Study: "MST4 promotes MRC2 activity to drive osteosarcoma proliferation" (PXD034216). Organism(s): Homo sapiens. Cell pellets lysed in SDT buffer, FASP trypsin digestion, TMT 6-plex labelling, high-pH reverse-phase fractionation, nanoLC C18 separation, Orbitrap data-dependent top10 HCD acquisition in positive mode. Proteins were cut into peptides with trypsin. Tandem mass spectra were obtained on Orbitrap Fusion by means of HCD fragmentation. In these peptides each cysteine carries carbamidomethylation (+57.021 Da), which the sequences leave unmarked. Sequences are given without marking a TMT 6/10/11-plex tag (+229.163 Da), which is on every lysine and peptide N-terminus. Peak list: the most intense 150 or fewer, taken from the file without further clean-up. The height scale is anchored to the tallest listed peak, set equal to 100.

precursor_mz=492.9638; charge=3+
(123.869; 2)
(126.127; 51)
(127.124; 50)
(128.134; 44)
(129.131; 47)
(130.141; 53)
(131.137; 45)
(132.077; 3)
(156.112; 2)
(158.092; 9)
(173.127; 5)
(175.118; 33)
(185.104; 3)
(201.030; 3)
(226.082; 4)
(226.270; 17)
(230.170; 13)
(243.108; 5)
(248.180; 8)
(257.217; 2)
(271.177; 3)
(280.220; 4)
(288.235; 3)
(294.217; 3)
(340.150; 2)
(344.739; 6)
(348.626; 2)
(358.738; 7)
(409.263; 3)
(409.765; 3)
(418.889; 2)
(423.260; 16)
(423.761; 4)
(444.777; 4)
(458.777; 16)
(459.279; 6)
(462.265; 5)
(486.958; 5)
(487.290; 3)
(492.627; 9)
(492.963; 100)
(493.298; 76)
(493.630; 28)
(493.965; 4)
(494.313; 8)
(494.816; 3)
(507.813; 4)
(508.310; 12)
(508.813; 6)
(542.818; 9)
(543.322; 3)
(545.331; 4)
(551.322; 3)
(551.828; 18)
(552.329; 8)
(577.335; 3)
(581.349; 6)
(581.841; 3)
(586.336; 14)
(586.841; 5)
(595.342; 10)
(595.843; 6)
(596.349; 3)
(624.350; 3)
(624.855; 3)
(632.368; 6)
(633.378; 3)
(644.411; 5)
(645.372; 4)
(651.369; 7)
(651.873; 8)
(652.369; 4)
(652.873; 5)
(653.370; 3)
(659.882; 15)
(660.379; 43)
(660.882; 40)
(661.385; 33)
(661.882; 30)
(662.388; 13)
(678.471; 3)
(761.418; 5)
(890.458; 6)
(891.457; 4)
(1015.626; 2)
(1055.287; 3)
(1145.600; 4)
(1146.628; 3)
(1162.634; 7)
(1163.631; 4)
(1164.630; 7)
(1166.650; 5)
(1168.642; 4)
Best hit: KEEAVSSLR - 99%
Molecular formula: C58[13C]8H115N15[15N]2O20 | Monoisotopic mass: 1475.8713 Da | Bond coverage: 8 of 8 | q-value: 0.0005 | Protein match: Centrosomal protein of 131 kDa (CEP131, Q9UPN4) | Protein positions: 1047-1055
Annotated peaks: 175.12 = y1+, 462.27 = y4+, 632.37 = y6+, 761.42 = y7+, 890.46 = y8+, 294.22 = b1++, 358.74 = b2++, 423.26 = b3++, 458.78 = b4++, 1015.63 = b5+, 508.31 = b5++, 551.83 = b6++, 595.34 = b7++, 158.09 = y1-NH3+, 271.18 = y2-NH3+, 542.82 = b6-H2O++, 586.34 = b7-H2O++, 486.96 = p-H2O+++, 492.96 = p+++, 230.17 = whole tag, 126.13 = reporter ion, 127.12 = reporter ion, 128.13 = reporter ion, 129.13 = reporter ion, 130.14 = reporter ion, 131.14 = reporter ion, 423.76 = b3++ M+1, 459.28 = b4++ M+1, 487.29 = p-H2O+++ M+1, 493.30 = p+++ M+1, 493.63 = p+++ M+2, 493.97 = p+++ M+3, 508.81 = b5++ M+1, 543.32 = b6-H2O++ M+1, 552.33 = b6++ M+1, 586.84 = b7-H2O++ M+1, 595.84 = b7++ M+1, 596.35 = b7++ M+2, 633.38 = y6+ M+1, 891.46 = y8+ M+1